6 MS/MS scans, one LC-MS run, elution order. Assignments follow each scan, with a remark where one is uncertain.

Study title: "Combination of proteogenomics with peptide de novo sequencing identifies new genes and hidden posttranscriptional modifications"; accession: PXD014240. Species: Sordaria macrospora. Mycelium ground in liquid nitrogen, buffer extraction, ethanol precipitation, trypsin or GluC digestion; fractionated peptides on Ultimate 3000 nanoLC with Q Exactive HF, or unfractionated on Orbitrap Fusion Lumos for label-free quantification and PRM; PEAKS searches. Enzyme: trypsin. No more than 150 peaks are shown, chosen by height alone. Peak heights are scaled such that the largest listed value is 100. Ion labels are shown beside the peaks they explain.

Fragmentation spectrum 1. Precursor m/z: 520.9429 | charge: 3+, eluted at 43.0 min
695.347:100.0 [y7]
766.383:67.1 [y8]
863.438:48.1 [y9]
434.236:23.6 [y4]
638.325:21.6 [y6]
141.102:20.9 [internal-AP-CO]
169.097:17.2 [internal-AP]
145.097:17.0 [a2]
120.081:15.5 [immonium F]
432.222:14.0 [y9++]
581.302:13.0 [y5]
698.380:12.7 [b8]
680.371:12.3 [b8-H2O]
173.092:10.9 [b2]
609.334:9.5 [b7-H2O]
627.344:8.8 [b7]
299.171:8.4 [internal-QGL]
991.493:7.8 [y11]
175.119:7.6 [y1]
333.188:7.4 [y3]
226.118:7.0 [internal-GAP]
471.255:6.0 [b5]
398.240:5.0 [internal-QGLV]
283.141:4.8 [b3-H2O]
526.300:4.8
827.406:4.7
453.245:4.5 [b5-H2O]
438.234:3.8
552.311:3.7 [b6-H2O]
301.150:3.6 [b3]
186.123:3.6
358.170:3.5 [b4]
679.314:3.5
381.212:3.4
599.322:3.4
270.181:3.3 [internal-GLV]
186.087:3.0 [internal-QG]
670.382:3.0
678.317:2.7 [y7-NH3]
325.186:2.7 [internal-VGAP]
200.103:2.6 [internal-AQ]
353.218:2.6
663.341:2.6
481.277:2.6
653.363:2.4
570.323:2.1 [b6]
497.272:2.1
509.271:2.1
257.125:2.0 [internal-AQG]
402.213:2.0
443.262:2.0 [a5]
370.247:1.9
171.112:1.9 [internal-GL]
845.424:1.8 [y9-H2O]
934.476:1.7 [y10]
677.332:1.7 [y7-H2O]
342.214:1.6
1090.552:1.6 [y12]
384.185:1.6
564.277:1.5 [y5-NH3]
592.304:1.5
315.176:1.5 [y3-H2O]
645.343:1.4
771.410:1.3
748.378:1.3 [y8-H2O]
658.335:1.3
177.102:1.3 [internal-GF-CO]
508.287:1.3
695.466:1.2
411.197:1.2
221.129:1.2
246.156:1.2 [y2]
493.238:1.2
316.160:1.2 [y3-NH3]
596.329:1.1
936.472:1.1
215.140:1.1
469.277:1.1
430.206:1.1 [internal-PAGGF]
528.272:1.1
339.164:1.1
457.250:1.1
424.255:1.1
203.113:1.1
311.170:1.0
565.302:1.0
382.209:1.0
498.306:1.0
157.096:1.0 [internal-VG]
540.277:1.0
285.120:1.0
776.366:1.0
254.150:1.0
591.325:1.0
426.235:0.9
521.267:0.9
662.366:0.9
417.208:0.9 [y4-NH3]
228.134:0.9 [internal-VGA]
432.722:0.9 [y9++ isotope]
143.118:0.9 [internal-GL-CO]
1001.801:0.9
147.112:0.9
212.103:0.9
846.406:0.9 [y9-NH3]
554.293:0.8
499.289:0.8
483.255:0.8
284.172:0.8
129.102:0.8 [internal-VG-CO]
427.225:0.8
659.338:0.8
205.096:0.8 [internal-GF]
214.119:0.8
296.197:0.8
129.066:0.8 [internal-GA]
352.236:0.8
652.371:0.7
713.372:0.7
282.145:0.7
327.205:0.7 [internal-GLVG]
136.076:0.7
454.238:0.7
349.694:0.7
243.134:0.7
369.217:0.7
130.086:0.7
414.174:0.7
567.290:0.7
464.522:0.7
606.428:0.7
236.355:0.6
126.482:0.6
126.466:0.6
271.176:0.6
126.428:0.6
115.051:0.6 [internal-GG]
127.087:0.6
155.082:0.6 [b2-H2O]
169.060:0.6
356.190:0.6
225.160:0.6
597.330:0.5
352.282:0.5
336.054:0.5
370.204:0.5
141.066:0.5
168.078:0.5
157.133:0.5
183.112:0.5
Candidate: TAQGLVGAPAGGFTSAR
Posterior probability: 75%

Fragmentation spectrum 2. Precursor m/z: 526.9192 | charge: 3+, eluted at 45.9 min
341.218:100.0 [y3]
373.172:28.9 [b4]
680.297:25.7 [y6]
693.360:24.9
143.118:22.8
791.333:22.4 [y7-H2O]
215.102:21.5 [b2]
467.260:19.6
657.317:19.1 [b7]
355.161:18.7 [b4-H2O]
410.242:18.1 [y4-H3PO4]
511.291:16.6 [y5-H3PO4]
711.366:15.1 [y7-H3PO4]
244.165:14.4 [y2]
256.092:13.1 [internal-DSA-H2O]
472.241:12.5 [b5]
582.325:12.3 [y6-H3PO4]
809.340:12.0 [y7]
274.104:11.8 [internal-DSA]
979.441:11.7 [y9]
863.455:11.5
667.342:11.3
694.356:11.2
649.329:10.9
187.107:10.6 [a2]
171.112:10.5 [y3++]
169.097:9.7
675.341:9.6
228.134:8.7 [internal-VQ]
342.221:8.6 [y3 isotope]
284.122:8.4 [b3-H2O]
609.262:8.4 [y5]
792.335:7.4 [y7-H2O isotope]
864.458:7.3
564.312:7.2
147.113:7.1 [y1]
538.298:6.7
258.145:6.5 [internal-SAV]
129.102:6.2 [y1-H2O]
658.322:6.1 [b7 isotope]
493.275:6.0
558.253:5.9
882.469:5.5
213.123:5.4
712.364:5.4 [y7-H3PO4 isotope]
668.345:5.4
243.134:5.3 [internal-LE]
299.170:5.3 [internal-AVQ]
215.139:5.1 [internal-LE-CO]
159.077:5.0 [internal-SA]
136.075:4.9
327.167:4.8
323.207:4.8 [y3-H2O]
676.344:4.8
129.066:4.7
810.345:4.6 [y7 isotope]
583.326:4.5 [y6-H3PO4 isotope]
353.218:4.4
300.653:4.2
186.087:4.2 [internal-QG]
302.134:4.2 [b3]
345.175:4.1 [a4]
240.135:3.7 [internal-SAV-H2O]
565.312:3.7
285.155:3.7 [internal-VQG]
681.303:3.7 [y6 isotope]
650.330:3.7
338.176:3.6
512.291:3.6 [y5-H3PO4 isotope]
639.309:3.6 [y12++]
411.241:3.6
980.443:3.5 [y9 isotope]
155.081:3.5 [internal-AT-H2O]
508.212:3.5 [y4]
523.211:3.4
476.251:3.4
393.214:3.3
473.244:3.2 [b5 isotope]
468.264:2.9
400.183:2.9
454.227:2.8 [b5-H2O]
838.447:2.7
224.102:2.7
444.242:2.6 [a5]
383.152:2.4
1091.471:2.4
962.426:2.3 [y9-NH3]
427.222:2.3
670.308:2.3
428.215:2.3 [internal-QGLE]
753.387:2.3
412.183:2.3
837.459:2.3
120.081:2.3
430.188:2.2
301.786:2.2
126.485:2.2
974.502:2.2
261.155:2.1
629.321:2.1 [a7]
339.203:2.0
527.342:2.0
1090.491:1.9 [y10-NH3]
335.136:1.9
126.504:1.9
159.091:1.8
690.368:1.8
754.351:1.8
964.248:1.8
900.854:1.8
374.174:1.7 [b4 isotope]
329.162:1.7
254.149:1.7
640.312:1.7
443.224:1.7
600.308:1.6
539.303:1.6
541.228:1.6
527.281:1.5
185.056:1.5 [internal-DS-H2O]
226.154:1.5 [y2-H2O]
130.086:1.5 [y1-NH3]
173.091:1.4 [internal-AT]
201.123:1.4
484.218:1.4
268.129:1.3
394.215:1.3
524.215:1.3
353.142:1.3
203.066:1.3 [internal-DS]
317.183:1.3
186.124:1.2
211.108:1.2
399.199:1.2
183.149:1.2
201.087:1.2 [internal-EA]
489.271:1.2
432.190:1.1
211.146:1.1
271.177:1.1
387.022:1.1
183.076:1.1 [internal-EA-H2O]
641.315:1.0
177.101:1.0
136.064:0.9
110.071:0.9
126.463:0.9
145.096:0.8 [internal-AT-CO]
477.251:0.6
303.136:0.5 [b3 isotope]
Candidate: VDSAVQGLEATS(ph)PPK
Posterior probability: 98%
Chemical formula: C64H108N17O27P
Bond coverage: 13 of 14

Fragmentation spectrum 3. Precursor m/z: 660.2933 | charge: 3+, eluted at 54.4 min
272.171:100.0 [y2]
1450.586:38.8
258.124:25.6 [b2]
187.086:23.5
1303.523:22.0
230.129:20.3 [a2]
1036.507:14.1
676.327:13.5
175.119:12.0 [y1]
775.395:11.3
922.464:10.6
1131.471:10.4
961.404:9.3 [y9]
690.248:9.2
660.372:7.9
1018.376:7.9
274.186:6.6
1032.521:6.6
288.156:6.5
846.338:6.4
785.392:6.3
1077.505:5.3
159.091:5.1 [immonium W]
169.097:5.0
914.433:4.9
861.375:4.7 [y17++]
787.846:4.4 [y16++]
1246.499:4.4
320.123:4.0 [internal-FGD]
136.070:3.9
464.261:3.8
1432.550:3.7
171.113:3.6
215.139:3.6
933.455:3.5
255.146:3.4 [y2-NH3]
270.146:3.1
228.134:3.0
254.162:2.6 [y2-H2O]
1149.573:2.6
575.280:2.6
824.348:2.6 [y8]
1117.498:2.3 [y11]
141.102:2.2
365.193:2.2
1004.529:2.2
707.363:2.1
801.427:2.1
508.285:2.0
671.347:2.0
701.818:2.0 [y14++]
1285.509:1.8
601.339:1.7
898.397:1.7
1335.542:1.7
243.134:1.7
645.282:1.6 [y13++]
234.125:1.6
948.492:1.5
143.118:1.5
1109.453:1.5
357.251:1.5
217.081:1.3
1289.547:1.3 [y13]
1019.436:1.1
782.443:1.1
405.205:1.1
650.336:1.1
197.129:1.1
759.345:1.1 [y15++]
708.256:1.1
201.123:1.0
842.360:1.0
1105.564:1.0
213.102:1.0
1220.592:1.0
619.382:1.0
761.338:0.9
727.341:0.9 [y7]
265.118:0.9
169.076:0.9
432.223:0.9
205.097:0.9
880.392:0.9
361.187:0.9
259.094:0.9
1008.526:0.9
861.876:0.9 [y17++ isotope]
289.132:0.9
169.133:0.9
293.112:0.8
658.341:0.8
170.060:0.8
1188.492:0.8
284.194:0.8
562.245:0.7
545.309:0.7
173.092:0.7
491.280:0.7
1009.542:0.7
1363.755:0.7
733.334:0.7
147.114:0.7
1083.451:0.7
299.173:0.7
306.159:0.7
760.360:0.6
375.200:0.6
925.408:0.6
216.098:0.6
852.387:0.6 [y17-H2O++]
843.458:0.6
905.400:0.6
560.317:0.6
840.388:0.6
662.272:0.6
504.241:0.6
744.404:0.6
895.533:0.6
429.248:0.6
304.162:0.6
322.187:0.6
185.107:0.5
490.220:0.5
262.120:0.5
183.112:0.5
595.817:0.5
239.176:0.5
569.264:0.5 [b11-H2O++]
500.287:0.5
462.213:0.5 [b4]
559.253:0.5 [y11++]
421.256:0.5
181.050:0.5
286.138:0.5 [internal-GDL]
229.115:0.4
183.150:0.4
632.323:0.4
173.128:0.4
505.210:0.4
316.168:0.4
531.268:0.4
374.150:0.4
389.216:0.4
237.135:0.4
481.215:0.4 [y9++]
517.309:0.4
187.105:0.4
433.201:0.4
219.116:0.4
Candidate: AWFGDLGDGVHD(-h2o)GGPEDPR
Posterior probability: 40%
Lower-ranked matches: AWFGDLGDGVHDGGPED(-h2o)PR (40%)

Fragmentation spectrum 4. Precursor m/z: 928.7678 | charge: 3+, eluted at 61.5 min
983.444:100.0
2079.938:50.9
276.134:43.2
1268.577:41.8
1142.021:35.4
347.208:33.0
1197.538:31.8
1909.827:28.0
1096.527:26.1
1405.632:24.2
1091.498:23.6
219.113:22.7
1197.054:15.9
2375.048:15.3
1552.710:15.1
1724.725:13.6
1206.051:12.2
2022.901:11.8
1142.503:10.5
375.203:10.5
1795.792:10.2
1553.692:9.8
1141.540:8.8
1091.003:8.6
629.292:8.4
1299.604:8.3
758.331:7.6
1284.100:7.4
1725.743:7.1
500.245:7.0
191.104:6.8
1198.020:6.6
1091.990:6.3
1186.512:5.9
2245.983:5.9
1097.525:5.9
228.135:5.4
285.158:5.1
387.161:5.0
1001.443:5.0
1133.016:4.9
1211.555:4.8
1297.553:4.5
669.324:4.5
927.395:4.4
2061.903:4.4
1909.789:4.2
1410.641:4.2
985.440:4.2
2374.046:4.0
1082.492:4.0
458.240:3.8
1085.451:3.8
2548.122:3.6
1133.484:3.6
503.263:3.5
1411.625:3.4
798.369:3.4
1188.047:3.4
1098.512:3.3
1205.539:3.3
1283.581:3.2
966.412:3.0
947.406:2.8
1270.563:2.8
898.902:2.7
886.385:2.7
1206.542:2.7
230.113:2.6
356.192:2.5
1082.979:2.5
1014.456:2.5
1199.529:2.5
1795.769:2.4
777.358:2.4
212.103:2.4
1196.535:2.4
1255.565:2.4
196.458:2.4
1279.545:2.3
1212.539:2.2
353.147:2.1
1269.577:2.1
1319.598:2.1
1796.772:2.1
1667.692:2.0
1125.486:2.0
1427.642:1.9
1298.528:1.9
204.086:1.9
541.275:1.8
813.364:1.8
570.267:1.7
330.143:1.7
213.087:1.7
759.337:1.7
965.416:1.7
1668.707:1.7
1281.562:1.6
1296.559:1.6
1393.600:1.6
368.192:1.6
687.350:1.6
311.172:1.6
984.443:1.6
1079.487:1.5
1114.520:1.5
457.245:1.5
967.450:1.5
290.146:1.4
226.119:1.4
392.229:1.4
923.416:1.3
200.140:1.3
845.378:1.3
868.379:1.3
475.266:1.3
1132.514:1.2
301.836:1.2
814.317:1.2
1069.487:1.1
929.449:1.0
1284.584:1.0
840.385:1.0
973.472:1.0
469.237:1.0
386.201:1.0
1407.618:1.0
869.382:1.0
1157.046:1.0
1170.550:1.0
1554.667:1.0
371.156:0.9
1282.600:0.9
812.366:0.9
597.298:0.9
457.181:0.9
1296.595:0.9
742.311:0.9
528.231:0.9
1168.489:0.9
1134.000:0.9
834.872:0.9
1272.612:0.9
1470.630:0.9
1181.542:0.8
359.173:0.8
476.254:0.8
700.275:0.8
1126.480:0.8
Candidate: unassigned

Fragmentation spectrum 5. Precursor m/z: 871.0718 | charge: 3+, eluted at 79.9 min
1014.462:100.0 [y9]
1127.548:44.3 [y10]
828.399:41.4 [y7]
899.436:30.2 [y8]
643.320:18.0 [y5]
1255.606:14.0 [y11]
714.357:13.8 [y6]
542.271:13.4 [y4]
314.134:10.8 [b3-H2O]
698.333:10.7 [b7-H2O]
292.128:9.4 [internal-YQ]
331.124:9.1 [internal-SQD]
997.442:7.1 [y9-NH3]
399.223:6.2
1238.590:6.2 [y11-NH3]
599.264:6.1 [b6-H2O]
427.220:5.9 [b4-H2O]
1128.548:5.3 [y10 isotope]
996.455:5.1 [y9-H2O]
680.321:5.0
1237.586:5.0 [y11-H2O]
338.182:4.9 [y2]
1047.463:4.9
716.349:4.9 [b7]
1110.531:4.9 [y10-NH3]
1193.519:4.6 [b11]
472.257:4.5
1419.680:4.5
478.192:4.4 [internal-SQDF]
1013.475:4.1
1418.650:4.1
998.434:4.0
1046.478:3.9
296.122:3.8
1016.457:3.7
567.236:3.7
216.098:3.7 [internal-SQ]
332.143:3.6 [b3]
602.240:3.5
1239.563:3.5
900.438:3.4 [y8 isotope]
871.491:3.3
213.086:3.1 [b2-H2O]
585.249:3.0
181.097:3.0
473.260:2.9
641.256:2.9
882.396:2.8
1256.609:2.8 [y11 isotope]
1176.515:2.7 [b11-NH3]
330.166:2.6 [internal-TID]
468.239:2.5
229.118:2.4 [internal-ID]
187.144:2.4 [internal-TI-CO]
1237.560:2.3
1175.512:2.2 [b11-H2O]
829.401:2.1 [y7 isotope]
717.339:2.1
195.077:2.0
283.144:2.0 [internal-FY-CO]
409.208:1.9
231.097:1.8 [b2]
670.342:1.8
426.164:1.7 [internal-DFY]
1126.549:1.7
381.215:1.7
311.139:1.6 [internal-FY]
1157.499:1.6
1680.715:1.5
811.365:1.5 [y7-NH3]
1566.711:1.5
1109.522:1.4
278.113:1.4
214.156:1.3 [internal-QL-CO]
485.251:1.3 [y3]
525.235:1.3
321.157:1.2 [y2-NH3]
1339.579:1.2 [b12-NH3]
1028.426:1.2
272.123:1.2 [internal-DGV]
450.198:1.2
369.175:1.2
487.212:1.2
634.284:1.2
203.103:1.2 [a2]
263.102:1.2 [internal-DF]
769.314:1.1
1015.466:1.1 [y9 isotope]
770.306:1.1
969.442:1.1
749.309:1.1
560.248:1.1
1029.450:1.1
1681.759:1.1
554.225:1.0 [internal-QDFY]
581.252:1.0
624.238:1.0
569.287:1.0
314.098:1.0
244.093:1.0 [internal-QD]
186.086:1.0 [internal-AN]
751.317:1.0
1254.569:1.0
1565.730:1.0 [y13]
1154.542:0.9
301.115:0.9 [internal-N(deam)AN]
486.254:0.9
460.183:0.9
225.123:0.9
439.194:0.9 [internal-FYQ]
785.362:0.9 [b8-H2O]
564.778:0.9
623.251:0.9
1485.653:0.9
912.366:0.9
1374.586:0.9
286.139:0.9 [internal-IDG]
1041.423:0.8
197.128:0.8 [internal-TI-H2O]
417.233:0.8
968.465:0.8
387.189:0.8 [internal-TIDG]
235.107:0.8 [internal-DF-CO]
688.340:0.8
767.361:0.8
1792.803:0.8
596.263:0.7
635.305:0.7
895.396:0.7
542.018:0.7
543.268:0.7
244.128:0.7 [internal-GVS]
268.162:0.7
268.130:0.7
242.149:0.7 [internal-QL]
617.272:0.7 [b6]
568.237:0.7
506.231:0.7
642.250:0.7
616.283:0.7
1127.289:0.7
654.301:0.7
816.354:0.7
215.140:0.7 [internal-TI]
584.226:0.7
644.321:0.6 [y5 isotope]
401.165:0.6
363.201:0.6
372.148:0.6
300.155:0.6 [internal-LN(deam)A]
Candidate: ETTIDGVSQDFYQLN(deam)ANATGFYR
Posterior probability: 99%
Chemical formula: C115H167N29O41
Bond coverage: 16 of 22

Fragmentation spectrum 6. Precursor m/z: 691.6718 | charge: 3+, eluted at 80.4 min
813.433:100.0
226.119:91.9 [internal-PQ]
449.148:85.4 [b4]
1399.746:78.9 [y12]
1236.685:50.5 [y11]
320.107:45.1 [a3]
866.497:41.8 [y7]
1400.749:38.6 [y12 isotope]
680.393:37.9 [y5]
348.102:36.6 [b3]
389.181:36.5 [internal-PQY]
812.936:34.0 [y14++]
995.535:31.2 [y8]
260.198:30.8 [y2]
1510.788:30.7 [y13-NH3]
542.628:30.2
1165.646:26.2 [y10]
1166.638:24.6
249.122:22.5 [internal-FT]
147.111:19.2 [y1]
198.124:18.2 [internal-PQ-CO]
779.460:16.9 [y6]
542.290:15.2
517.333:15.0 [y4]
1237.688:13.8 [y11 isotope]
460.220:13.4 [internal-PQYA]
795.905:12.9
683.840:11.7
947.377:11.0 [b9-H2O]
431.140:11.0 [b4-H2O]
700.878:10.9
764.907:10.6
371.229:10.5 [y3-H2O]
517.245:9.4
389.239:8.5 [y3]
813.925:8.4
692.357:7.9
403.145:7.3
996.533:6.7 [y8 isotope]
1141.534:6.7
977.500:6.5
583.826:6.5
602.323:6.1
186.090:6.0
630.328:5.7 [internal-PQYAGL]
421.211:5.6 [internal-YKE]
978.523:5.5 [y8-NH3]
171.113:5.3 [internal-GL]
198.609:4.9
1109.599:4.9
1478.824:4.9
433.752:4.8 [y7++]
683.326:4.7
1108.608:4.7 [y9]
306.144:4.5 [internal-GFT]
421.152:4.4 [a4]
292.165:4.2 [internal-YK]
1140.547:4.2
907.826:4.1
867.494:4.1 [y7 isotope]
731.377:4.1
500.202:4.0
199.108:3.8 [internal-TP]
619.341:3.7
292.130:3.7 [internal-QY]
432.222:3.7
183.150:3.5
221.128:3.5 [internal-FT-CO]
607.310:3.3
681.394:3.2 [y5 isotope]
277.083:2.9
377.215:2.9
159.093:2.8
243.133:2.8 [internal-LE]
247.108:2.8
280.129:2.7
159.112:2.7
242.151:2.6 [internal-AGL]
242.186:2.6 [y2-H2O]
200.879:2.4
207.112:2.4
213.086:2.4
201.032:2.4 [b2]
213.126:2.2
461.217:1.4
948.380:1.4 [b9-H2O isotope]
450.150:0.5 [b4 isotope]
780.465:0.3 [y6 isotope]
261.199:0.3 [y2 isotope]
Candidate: C(pyrocam)GFTPQYAGLESVYKEIK
Posterior probability: 75%